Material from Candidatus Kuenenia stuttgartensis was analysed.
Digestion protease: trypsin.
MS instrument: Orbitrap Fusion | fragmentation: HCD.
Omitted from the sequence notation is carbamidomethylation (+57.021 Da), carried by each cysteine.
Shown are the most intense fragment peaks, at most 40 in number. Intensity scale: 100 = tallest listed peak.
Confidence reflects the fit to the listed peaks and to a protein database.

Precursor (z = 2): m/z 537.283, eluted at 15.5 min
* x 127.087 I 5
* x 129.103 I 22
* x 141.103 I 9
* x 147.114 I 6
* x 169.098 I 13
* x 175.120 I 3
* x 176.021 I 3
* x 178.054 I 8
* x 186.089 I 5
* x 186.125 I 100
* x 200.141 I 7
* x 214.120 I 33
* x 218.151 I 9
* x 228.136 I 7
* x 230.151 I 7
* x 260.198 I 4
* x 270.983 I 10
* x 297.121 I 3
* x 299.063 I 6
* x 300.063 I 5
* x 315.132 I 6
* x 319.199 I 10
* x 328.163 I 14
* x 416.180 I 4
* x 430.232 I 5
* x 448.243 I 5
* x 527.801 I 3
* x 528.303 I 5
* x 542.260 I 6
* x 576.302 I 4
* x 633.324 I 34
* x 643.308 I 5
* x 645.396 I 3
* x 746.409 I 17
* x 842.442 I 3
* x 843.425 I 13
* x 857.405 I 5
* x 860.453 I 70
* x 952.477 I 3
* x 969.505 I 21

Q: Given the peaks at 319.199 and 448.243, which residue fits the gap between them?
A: The interval measures 129.044 and matches glutamate (E), residue mass 129.043.

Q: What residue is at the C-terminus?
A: Residue: alanine (A).

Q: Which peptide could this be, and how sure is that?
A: NVNLGQETKA [almost certain, 99%]

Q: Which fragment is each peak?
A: y2 (218.151), y3 (319.199), y4 (448.243), y5 (576.302), y6 (633.324), y7 (746.409), y8 (860.453), b2 (214.120), b3 (328.163), y2-H2O (200.141), y4-H2O (430.232), y8-H2O (842.442), y8-NH3 (843.425), a2 (186.125), int GQ (186.089), int NL (228.136), int TK (230.151), int GQE-H2O (297.121), int GQE (315.132), int GQET (416.180)

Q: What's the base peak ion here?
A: mz=186.125; ion=a2; description=the first 2 residues (NV), charge 1+, minus CO

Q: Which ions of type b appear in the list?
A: b2 and b3.

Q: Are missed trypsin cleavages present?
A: Missed cleavages: 1; C-terminal to K9.

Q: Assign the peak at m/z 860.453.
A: Identity of m/z 860.453: y8 - the last 8 residues (NLGQETKA), charge 1+.